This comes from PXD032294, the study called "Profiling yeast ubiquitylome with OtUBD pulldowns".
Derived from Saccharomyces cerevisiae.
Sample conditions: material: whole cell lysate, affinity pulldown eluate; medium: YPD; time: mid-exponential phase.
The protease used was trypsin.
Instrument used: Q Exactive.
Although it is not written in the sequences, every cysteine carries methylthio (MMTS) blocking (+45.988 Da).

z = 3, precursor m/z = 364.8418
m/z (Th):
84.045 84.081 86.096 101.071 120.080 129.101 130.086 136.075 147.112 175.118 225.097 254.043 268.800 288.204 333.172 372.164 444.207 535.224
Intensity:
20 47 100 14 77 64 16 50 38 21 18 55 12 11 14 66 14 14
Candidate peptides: {"SHFYPQGEK": "very high"}
Modified residues: none
Theoretical neutral mass: 1091.5036 Da
Intensity explained: 69%
Backbone bonds with an ion: 5 of 8
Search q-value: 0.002
Source protein: Repressible alkaline phosphatase (PHO8, P11491)
Protein's organism: Saccharomyces cerevisiae
Order not fixed by the main ion series: S1-H2, P5-Q6, G7-E8
Matched peaks:
84.045  Imm-E-18
84.081  Imm-K-17
101.071  Imm-Q
120.080  Imm-F
129.101  y1-18
130.086  y1-17
136.075  Imm-Y
147.112  y1
225.097  b2
333.172  y3
372.164  b3
444.207  y4-17
535.224  b4